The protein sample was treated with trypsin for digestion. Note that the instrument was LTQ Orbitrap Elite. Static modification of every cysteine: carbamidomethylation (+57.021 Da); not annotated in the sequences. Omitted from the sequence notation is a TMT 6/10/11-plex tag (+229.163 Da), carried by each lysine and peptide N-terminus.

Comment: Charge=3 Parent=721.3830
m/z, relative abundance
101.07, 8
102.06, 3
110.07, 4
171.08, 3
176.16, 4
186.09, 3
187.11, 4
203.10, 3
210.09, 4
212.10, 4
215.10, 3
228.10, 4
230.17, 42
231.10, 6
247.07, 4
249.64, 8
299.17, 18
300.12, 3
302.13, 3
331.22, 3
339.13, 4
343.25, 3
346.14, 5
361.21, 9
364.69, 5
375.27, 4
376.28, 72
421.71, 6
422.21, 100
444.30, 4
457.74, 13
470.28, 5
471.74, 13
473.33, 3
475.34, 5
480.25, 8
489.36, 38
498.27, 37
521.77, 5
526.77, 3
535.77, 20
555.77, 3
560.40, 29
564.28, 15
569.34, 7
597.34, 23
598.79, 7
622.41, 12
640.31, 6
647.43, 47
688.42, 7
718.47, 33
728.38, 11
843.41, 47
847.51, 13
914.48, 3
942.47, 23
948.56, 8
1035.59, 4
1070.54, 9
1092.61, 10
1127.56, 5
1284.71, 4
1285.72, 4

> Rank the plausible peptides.
1. MHVMDVQGSTEASAIK (prob. 99%)

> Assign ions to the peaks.
mz,ion
376.28,y1
489.36,y2
560.40,y3
647.43,y4
718.47,y5
847.51,y6
948.56,y7
1035.59,y8
1092.61,y9
361.21,b1
498.27,b2
249.64,b2 2+
597.34,b3
299.17,b3 2+
728.38,b4
364.69,b4 2+
843.41,b5
422.21,b5 2+
942.47,b6
471.74,b6 2+
1070.54,b7
535.77,b7 2+
1127.56,b8
564.28,b8 2+
480.25,b2-H2O
526.77,b7-H2O 2+
555.77,b8-NH3 2+
598.79,b9-H2O 2+
470.28,a2
569.34,a3
914.48,a6
186.09,int(QG)
187.11,int(DV-CO)
203.10,int(TE-CO)
215.10,int(DV)
231.10,int(TE)
247.07,int(MD)
302.13,int(TEA)
346.14,int(VMD)
101.07,immonium Q
102.06,immonium E
110.07,immonium H
230.17,cleaved tag

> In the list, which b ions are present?
b1, b2, b3, b4, b5, b6, b7 and b8.